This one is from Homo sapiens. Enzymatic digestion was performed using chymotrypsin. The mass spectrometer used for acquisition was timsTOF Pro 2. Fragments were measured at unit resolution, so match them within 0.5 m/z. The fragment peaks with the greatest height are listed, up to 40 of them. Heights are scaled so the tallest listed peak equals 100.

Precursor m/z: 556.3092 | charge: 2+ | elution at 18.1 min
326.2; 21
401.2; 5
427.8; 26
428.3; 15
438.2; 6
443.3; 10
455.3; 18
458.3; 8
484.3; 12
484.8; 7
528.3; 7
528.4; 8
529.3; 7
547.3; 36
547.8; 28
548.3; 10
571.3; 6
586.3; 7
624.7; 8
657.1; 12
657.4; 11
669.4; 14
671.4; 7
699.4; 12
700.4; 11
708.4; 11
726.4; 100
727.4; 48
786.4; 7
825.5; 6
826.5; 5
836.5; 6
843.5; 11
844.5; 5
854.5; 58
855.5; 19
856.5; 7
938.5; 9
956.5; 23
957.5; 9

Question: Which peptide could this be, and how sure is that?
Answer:
1) GSIKGLTEGLH [99%]

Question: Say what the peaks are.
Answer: y3 326.2, y4 455.3, y6 669.4, y7 726.4, y8 854.5, y8++ 427.8, y9++ 484.3, b5 443.3, b7 657.4, b8 786.4, b9 843.5, b10 956.5, y4-NH3 438.2, y7-H2O 708.4, y8-H2O 836.5, b9-H2O 825.5, b10-H2O 938.5, precursor-H2O++ 547.3, y7 isotope 727.4, b9 isotope 844.5, y8 isotope 855.5, b10 isotope 957.5

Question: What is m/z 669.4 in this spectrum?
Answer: The ion at m/z 669.4 is y6, corresponding to the last 6 residues (LTEGLH), charge 1+.

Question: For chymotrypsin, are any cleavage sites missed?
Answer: 2; cleavage was missed after L6 and L10.

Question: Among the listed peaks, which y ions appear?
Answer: y3, y4, y6, y7, y8 and y9.

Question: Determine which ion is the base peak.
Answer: For m/z 726.4, the assignment is y7: the last 7 residues (GLTEGLH), charge 1+.